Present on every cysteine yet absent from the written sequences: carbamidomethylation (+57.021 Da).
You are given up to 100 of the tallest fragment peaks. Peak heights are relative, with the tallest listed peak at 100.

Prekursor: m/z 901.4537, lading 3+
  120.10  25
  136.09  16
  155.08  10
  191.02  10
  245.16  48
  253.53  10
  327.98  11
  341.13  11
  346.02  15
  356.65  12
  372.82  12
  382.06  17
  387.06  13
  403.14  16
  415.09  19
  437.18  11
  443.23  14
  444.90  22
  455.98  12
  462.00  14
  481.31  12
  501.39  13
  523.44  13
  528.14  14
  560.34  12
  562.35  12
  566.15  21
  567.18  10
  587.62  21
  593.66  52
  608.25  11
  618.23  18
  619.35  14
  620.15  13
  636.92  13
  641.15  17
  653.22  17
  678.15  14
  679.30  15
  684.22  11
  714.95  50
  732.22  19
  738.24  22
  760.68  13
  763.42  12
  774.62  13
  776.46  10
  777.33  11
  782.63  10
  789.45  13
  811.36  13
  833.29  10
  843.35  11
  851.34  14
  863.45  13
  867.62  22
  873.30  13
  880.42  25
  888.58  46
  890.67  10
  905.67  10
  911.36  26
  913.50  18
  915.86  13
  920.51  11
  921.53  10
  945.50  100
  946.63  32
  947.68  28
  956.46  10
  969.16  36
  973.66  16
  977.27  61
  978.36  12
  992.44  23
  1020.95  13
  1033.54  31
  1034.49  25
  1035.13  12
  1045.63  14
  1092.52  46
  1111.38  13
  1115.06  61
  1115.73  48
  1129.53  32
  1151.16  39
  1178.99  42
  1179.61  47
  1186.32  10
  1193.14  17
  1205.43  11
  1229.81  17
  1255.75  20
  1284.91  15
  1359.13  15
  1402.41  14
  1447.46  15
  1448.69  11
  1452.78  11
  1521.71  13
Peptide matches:
#1 DETGAYLIDRDPTYFGPILNYLR [99%]
Modified residues: none
Theoretical neutral mass: 2701.3388 Da
Precursor mass error: +0.2 ppm
Bonds covered: 12 of 22
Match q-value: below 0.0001
Organism: Homo sapiens
Precursor neutral mass: 2701.339 Da
Ions assigned:
| m/z | ion |
|---|---|
| 945.50 | y8 |
| 1115.06 | y18²⁺ |
| 977.27 | y16²⁺ |
| 245.16 | b2 |
| 1179.61 | y20²⁺ |
| 1092.52 | y9 |
| 888.58 | y7 |
| 946.63 | y8 iso1 |
| 1033.54 | y17²⁺ |
| 120.10 | immonium F |
| 444.90 | y7²⁺ |
| 1255.75 | y10 |
| 732.22 | b7-H2O |
| 1229.81 | y21²⁺ |
| 136.09 | immonium Y |
| 403.14 | b4 |
| 346.02 | b3 |
| 920.51 | y15²⁺ |
| 956.46 | b17²⁺ |

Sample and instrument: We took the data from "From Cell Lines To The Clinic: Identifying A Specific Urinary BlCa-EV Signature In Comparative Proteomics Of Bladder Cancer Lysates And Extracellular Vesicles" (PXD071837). The sample material stems from Homo sapiens. The digesting enzyme was trypsin. Fragment spectra were generated by HCD and measured on Orbitrap Eclipse. Fragments were measured at unit resolution, so match them within 0.5 m/z.